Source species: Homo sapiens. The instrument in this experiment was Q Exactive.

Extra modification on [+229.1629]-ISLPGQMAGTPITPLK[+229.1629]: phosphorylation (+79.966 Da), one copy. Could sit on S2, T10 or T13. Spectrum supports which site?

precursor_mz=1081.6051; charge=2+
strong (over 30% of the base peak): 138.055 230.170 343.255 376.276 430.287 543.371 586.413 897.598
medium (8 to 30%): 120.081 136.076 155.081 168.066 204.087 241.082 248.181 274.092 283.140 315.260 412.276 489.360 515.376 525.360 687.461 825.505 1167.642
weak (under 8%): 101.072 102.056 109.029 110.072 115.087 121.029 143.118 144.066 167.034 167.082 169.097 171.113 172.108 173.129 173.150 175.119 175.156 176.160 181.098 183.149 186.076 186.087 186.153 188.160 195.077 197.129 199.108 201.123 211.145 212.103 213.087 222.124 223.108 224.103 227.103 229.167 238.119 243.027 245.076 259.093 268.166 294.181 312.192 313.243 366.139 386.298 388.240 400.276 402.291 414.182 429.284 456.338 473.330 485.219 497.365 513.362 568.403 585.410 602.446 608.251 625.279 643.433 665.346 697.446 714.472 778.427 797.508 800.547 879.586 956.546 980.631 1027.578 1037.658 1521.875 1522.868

Localization to T10 is in line with y(4) at 687.461, y(5) at 800.547 and y(6) at 897.598; localization to T13 is not. Fits T10, not S2: b(2) at 430.287, b(3) at 543.371 and b(6) at 825.505. The modification is on T10: [+229.1629]-ISLPGQMAGT[+79.9663]PITPLK[+229.1629].

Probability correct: 0.99
Explained peaks: 101.072 is immonium Q, 155.081 is int PG, 171.113 is int TP-28, 173.129 is int SL-28, 181.098 is int TP-18, 183.149 is int LP-28, 186.087 is int GQ, 199.108 is int TP, 201.123 is int SL, 211.145 is int LP, 230.170 is intact tag, 268.166 is int LPG, 283.140 is int PGQ, 294.181 is int PIT-18, 312.192 is int PIT, 315.260 is a(1), 343.255 is b(1), 376.276 is y(1), 402.291 is a(2), 412.276 is b(2)-18, 414.182 is int PGQM, 430.287 is b(2), 485.219 is int PGQMA, 489.360 is y(2), 515.376 is a(3), 525.360 is b(3)-18, 543.371 is b(3), 568.403 is y(3)-18, 586.413 is y(3), 687.461 is y(4), 697.446 is b(5), 797.508 is a(6), 800.547 is y(5), 825.505 is b(6), 879.586 is y(6)-18, 897.598 is y(6), 956.546 is b(7), 980.631 is y(7)-98, 1027.578 is b(8), 1037.658 is y(8)-98, 1167.642 is b(10)-98, 1521.875 is y(13)-98, 1522.868 is y(13)-98 M+1